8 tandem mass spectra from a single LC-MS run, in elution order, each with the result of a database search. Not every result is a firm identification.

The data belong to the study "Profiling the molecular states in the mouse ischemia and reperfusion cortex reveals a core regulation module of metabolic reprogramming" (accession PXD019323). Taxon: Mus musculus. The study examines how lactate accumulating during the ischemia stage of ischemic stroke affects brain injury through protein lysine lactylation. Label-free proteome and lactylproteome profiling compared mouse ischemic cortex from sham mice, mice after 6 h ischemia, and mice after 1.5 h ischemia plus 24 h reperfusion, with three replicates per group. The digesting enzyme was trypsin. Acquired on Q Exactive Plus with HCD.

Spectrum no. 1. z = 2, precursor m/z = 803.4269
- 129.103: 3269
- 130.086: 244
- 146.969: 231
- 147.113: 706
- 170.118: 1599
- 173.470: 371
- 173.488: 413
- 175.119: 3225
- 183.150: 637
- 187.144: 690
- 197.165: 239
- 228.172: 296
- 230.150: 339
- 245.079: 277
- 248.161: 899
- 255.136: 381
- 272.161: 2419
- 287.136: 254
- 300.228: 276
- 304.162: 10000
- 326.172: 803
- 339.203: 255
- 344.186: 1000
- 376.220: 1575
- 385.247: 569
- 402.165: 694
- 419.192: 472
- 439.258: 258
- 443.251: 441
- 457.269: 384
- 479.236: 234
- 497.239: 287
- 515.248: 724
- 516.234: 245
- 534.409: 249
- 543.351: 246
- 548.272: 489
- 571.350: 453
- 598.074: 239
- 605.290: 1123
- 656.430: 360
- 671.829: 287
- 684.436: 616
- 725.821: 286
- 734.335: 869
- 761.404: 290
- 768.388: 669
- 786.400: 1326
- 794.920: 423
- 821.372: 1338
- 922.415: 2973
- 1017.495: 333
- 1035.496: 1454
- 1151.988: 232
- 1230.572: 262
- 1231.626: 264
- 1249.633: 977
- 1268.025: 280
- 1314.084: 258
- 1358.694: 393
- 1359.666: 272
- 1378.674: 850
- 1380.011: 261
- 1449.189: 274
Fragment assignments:
147.113 → y1
248.161 → y2
376.220 → y4
548.272 → y6
605.290 → y7
734.335 → y8
821.372 → y9
922.415 → y10
1035.496 → y11
1249.633 → y12
1378.674 → y13
228.172 → b2
571.350 → b4
684.436 → b5
1358.694 → b13
129.103 → y1-H2O
130.086 → y1-NH3
230.150 → y2-H2O
1017.495 → y11-H2O
1231.626 → y12-H2O
339.203 → b3-H2O
543.351 → a4
794.920 → parent-NH3(2+)
439.258 → internal-EK(+86.04)I-H2O
443.251 → internal-VEK(+86.04)
457.269 → internal-EK(+86.04)I
Sequence: KVEK(+86.04)ITSEGGDGATK - 0.90

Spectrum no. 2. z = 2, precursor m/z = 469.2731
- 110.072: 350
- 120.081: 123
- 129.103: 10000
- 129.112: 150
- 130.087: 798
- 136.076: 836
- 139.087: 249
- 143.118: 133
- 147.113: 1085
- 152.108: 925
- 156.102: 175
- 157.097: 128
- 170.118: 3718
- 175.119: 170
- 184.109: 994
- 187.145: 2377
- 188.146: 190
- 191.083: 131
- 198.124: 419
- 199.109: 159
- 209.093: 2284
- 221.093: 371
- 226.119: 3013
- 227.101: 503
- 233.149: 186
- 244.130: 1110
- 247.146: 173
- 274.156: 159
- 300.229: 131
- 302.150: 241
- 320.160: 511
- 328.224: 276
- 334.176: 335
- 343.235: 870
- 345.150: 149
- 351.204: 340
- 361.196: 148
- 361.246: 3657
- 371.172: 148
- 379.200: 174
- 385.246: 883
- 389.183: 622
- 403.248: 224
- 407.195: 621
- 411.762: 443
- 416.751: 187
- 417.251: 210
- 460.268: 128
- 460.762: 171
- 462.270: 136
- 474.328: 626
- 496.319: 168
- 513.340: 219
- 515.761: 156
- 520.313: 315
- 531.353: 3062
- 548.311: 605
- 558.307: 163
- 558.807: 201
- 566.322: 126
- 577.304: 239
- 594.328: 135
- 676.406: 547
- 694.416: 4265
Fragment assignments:
147.113 → y1
361.246 → y2
474.328 → y3
531.353 → y4
694.416 → y5
411.762 → y6(2+)
244.130 → b2
407.195 → b3
577.304 → b5
129.103 → y1-H2O
130.087 → y1-NH3
343.235 → y2-H2O
513.340 → y4-H2O
403.248 → y6-NH3(2+)
226.119 → b2-H2O
227.101 → b2-NH3
389.183 → b3-H2O
379.200 → a3
460.268 → parent-H2O(2+)
460.762 → parent-NH3(2+)
221.093 → internal-YG
300.229 → internal-IK(+86.04)-CO
328.224 → internal-IK(+86.04)
334.176 → internal-YGI
385.246 → internal-GIK(+86.04)
462.270 → internal-KYGI
548.311 → internal-YGIK(+86.04)
136.076 → immonium Y
Sequence: DKYGIK(+86.04)K - 0.60 / DKYGLK(+86.04)K - 0.30

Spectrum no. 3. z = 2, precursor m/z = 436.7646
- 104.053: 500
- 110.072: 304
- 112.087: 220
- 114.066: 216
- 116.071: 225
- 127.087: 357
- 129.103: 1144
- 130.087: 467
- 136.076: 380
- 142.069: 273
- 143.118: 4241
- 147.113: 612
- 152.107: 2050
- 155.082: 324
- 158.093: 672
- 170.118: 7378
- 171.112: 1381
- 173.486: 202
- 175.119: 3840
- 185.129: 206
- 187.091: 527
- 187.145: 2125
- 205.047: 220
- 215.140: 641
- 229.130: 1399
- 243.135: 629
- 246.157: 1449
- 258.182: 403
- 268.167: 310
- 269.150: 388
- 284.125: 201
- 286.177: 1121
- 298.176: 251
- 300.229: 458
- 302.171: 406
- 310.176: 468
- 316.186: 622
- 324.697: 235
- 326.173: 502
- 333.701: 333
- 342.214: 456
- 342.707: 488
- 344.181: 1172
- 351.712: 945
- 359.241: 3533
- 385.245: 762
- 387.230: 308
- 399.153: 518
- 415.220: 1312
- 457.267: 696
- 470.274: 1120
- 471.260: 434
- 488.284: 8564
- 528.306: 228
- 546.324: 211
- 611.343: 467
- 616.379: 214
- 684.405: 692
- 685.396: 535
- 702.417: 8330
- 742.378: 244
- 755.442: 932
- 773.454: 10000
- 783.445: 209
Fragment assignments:
175.119 → y1
246.157 → y2
359.241 → y3
488.284 → y4
702.417 → y5
351.712 → y5(2+)
773.454 → y6
387.230 → y6(2+)
171.112 → b2
385.245 → b3
158.093 → y1-NH3
229.130 → y2-NH3
342.214 → y3-NH3
470.274 → y4-H2O
471.260 → y4-NH3
684.405 → y5-H2O
685.396 → y5-NH3
342.707 → y5-H2O(2+)
755.442 → y6-H2O
143.118 → a2
185.129 → internal-IA
215.140 → internal-EI-CO
243.135 → internal-EI
258.182 → internal-AK(+86.04)-CO
286.177 → internal-AK(+86.04)
316.186 → internal-K(+86.04)E-CO
326.173 → internal-K(+86.04)E-H2O
344.181 → internal-K(+86.04)E
415.220 → internal-AK(+86.04)E
457.267 → internal-K(+86.04)EI
528.306 → internal-AK(+86.04)EI
112.087 → immonium R-NH3
Sequence: VAK(+86.04)EIAR - 0.90

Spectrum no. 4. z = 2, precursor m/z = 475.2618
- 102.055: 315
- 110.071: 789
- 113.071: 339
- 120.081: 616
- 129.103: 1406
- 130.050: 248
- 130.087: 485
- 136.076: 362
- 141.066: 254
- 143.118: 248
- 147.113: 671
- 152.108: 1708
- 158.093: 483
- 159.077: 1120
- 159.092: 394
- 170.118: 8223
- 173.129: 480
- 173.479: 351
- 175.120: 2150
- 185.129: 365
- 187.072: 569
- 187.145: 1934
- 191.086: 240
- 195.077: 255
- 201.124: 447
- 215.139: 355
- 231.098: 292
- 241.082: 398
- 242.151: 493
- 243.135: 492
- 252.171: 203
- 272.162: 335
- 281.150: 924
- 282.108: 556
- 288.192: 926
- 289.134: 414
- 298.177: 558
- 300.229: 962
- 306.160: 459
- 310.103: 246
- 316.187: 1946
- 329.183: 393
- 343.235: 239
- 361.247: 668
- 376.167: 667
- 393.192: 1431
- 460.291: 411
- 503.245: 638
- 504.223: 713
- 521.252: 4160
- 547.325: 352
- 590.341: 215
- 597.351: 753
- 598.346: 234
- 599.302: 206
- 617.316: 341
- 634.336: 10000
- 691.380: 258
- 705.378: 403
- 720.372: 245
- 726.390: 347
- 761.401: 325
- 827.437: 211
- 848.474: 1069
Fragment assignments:
175.120 → y1
306.160 → y2
393.192 → y3
521.252 → y4
634.336 → y5
848.474 → y6
316.187 → b2
158.093 → y1-NH3
289.134 → y2-NH3
376.167 → y3-NH3
503.245 → y4-H2O
504.223 → y4-NH3
617.316 → y5-NH3
298.177 → b2-H2O
288.192 → a2
242.151 → internal-IQ
329.183 → internal-IQS
Sequence: TK(+86.04)IQSMR - 0.90

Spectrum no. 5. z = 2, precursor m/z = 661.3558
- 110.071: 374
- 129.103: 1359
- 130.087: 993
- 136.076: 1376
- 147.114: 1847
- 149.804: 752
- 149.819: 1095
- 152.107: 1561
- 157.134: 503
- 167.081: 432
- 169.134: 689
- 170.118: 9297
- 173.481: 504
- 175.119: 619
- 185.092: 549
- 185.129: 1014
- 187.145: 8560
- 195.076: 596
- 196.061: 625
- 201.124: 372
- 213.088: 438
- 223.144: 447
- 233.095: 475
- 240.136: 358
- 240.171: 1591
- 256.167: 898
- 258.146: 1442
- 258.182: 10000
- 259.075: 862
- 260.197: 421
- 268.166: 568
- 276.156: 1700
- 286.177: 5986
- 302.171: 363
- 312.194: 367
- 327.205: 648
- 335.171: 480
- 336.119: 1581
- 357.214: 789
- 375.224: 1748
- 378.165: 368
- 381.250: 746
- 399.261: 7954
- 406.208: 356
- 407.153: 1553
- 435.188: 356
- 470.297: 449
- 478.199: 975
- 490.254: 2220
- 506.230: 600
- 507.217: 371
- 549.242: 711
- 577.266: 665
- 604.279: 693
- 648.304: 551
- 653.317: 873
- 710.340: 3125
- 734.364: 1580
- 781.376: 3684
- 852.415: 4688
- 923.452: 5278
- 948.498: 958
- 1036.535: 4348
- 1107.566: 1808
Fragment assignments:
147.114 → y1
276.156 → y2
375.224 → y3
490.254 → y4
653.317 → y5
710.340 → y6
781.376 → y7
852.415 → y8
923.452 → y9
1036.535 → y10
1107.566 → y11
286.177 → b2
399.261 → b3
470.297 → b4
129.103 → y1-H2O
130.087 → y1-NH3
258.146 → y2-H2O
357.214 → y3-H2O
268.166 → b2-H2O
381.250 → b3-H2O
187.145 → a1
258.182 → a2
157.134 → internal-AL-CO
185.129 → internal-AL
256.167 → internal-ALA
327.205 → internal-ALAA
336.119 → internal-GYD
378.165 → internal-YDV
435.188 → internal-GYDV
136.076 → immonium Y
Sequence: K(+86.04)ALAAAGYDVEK - 0.90

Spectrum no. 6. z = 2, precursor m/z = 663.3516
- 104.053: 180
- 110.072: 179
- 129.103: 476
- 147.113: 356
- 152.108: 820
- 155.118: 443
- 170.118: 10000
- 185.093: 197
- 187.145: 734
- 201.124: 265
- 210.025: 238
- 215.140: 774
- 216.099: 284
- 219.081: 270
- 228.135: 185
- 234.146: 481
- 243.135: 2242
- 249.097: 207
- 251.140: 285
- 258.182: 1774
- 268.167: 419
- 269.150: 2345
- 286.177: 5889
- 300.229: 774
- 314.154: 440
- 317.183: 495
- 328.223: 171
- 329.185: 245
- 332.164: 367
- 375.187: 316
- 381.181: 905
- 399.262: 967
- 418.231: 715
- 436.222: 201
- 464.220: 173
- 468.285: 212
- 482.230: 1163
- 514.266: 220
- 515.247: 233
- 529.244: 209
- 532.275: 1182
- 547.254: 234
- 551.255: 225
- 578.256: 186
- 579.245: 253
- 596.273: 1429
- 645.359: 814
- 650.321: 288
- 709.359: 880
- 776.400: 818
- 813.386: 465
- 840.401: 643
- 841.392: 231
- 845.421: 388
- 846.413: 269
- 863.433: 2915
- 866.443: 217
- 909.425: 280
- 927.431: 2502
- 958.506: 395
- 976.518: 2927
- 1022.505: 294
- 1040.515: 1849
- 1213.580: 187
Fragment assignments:
147.113 → y1
234.146 → y2
381.181 → y3
482.230 → y4
596.273 → y5
709.359 → y6
840.401 → y7
927.431 → y8
464.220 → y8(2+)
1040.515 → y9
286.177 → b2
399.262 → b3
129.103 → y1-H2O
317.183 → y3-CH4SO
418.231 → y4-CH4SO
532.275 → y5-CH4SO
579.245 → y5-NH3
645.359 → y6-CH4SO
776.400 → y7-CH4SO
863.433 → y8-CH4SO
909.425 → y8-H2O
976.518 → y9-CH4SO
1022.505 → y9-H2O
268.167 → b2-H2O
269.150 → b2-NH3
468.285 → b4-H2O
258.182 → a2
201.124 → internal-LS
216.099 → internal-NT
219.081 → internal-SM
228.135 → internal-IN
300.229 → internal-K(+86.04)L-CO
314.154 → internal-LSM-H2O
328.223 → internal-K(+86.04)L
329.185 → internal-INT
332.164 → internal-LSM
104.053 → immonium M
Sequence: AK(+86.04)LSMINTM(+15.99)SK - 0.90

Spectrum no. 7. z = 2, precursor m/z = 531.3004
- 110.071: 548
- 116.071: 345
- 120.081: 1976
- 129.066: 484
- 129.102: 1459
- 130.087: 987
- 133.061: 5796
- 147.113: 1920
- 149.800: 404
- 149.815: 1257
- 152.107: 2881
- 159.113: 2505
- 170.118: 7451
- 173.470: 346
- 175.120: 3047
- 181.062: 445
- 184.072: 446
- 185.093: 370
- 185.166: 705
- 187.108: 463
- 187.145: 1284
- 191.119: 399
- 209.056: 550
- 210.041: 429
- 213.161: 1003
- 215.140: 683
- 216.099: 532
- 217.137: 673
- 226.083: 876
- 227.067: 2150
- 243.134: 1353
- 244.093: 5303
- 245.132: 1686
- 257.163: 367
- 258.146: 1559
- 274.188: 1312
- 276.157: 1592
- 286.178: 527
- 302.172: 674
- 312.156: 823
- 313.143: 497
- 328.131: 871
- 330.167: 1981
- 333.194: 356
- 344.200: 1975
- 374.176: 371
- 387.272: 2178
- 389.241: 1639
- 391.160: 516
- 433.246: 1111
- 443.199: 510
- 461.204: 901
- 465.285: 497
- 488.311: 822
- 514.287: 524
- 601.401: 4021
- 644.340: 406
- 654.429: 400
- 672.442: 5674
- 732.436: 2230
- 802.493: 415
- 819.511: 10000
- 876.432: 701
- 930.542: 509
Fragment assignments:
147.113 → y1
276.157 → y2
389.241 → y3
488.311 → y4
601.401 → y5
732.436 → y6
330.167 → b2
461.204 → b3
129.102 → y1-H2O
130.087 → y1-NH3
258.146 → y2-H2O
312.156 → b2-H2O
313.143 → b2-NH3
443.199 → b3-H2O
302.172 → a2
344.200 → internal-MLV
Sequence: DK(+86.04)MLVIEK - 0.90

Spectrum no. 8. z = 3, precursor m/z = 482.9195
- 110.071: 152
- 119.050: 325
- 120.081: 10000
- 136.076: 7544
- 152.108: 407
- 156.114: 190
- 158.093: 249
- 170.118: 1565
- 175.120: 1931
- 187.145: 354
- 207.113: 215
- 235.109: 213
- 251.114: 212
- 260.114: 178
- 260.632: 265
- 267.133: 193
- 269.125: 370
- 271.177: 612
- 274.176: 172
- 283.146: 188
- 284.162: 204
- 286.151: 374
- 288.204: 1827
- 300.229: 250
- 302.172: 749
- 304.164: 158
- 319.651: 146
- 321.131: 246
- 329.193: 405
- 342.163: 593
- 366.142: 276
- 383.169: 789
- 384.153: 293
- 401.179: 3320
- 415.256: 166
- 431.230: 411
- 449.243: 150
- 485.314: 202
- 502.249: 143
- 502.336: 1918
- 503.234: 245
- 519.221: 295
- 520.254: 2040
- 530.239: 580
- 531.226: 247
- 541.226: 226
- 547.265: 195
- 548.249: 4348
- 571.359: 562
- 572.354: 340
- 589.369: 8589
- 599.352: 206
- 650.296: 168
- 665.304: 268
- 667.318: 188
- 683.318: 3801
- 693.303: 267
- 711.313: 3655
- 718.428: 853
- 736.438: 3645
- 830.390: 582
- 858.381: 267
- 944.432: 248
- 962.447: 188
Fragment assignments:
175.120 → y1
288.204 → y2
502.336 → y3
589.369 → y4
736.438 → y5
286.151 → b2
401.179 → b3
548.249 → b4
711.313 → b5
858.381 → b6
158.093 → y1-NH3
271.177 → y2-NH3
485.314 → y3-NH3
571.359 → y4-H2O
718.428 → y5-H2O
269.125 → b2-NH3
383.169 → b3-H2O
384.153 → b3-NH3
530.239 → b4-H2O
531.226 → b4-NH3
693.303 → b5-H2O
520.254 → a4
683.318 → a5
830.390 → a6
207.113 → internal-FS-CO
235.109 → internal-FS
274.176 → internal-SK(+86.04)-CO
284.162 → internal-SK(+86.04)-H2O
302.172 → internal-SK(+86.04)
415.256 → internal-SK(+86.04)L
431.230 → internal-FSK(+86.04)-H2O
449.243 → internal-FSK(+86.04)
120.081 → immonium F
136.076 → immonium Y
Sequence: ERDFYFSK(+86.04)LR - 0.90